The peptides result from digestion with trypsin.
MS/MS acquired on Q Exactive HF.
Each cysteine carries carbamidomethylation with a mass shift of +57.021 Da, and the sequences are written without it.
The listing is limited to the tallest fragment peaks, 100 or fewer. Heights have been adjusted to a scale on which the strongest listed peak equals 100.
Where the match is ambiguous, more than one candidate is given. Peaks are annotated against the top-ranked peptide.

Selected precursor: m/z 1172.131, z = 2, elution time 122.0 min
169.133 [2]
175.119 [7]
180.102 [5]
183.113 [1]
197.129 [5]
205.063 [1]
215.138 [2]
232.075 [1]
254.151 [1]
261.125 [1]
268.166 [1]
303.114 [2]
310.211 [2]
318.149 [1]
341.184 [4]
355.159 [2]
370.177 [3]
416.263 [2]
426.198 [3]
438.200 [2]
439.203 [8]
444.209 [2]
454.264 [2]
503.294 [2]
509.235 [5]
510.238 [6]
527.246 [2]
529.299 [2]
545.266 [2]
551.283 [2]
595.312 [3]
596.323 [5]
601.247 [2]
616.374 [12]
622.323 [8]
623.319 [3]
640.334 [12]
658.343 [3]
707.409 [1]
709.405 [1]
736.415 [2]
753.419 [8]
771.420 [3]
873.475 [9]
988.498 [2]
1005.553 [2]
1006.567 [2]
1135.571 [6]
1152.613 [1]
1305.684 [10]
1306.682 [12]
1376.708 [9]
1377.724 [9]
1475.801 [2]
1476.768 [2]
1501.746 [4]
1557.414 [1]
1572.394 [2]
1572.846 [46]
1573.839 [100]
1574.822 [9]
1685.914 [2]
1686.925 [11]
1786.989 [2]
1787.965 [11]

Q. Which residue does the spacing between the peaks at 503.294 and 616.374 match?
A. Observed 113.080, residue mass 113.084, matched to leucine or isoleucine (L/I).

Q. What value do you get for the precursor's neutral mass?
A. 2342.247 Da, obtained as 2 × (m/z − 1.00728).

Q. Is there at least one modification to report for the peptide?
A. No, none to report.

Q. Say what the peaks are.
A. y1 +R at 175.119 | y4 +AAV at 416.263 | y5 +S at 503.294 | y6 +I at 616.374 | y9 +AAD at 873.475 | y10 +D at 988.498 | y11 +F at 1135.571 | y13 +GI at 1305.684 | y14 +A at 1376.708 | y15 +V at 1475.801 | y16 +P at 1572.846 | y17 +L at 1685.914 | y18 +T at 1786.989 | b5 at 444.209 | b7 +LT at 658.343 | b8 +L at 771.420 | b5-H2O at 426.198 | b7-H2O at 640.334 | b8-H2O at 753.419 | int. PVA at 268.166 | int. LPV at 310.211 | y13 M+1 at 1306.682 | y14 M+1 at 1377.724

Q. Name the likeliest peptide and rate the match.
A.
  LADGSLTLPVAGIFDAADISAAVR [firm, 99%]